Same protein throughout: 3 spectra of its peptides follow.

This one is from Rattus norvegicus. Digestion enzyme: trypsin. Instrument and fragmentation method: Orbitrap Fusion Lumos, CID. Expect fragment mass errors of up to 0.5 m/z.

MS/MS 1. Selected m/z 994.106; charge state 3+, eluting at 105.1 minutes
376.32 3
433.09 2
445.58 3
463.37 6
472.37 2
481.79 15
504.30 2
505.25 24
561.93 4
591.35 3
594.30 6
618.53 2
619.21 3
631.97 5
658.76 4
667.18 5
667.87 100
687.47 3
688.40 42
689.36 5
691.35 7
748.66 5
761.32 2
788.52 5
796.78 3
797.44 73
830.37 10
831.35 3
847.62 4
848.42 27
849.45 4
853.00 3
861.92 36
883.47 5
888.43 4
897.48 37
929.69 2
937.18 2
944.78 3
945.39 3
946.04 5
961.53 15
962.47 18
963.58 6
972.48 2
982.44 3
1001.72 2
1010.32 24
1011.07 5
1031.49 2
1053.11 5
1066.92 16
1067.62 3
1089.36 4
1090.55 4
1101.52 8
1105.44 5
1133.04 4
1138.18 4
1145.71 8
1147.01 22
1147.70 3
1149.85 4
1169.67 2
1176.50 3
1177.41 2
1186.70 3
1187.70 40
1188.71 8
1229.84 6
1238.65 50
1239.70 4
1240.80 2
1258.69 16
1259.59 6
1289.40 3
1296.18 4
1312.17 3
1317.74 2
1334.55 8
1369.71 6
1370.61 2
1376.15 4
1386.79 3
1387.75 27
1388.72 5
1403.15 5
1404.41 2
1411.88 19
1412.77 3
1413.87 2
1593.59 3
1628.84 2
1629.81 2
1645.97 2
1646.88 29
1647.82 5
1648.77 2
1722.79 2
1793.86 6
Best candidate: [TMT6plex]-C[Carbamidomethyl]DGERDC[Carbamidomethyl]PDGSDEAPEIC[Carbamidomethyl]PQSK[TMT6plex]
ID confidence: 99%
Peak labels:
  376.32 y1
  463.37 y2
  505.25 b2
  591.35 y3
  594.30 y8++
  667.87 b9++
  688.40 y4
  689.36 y4 13C
  691.35 b4
  797.44 b12++
  830.37 b5-NH3 or y5-H2O
  848.42 y5
  849.45 y5 13C
  861.92 b13++
  897.48 b14++
  945.39 b6-NH3
  946.04 b15++
  961.53 y6
  962.47 b6
  963.58 b6 13C
  1010.32 y16++ or b16++
  1066.92 b17++
  1105.44 b7-NH3
  1145.71 y18++
  1147.01 b18++
  1169.67 y8-H2O
  1187.70 y8
  1188.71 y8 13C
  1238.65 y20++
  1258.69 y9
  1296.18 y21++
  1334.55 b9
  1369.71 y10-H2O
  1370.61 y10-H2O 13C
  1387.75 y10
  1388.72 y10 13C
  1593.59 b12
  1628.84 y13-H2O
  1629.81 y13-H2O 13C
  1646.88 y13
  1647.82 y13 13C
  1722.79 b13
  1793.86 b14

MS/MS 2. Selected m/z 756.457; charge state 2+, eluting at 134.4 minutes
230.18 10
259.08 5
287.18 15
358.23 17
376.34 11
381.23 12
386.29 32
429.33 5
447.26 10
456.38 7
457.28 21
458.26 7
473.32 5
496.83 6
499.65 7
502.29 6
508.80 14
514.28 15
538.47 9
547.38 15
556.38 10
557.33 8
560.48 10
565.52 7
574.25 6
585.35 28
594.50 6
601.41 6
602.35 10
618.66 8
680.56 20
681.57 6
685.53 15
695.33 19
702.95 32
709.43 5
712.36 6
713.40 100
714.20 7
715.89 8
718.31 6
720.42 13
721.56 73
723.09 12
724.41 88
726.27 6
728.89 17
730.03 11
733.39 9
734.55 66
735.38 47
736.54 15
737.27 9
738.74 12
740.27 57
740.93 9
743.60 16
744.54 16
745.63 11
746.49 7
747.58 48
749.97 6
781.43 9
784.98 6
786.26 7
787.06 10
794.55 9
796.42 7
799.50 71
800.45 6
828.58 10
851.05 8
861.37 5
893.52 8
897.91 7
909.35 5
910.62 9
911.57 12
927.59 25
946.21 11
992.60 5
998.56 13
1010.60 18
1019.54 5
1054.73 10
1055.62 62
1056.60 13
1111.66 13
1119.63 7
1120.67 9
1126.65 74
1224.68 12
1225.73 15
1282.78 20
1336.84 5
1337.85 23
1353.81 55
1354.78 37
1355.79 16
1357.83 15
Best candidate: [TMT6plex]-GVAGAQPTVTLLR
ID confidence: 99%
Peak labels:
  259.08 a1
  287.18 b1
  358.23 a2
  386.29 b2
  429.33 a3
  457.28 b3
  458.26 b3 13C
  502.29 y4
  514.28 b4
  585.35 b5
  601.41 y5
  695.33 b6-H2O
  713.40 b6
  747.58 precursor-H2O++
  799.50 y7
  800.45 y7 13C
  893.52 b8-H2O
  911.57 b8
  927.59 y8
  992.60 b9-H2O
  998.56 y9
  1010.60 b9
  1055.62 y10
  1056.60 y10 13C
  1111.66 b10
  1126.65 y11
  1224.68 b11
  1225.73 y12
  1337.85 b12

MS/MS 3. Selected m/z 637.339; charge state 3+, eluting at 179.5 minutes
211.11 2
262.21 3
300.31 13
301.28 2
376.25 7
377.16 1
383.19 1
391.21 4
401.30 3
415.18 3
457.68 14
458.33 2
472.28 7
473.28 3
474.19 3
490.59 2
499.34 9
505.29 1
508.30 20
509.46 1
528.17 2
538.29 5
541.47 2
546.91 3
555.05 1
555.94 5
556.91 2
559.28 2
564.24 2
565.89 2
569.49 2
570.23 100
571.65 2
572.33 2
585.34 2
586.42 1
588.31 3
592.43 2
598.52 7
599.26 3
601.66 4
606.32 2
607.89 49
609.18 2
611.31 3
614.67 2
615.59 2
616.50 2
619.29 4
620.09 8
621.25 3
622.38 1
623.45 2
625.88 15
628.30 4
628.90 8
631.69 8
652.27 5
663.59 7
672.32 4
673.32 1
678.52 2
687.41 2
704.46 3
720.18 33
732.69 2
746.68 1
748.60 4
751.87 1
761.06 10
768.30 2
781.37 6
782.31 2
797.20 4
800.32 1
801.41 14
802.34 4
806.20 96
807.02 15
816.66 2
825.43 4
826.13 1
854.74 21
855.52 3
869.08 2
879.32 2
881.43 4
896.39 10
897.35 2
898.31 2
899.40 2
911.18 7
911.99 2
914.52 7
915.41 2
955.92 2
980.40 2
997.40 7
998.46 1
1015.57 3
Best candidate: [TMT6plex]-ELLGRGPEDEIGDPLA
ID confidence: 99%
Peak labels:
  300.31 y3
  415.18 y4
  625.88 y12-H2O++
  631.69 precursor-H2O+++
  720.18 y14++ or b11++
  806.20 b13++
  854.74 b14++

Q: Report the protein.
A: Prolow-density lipoprotein receptor-related protein 1 (Lrp1, G3V928).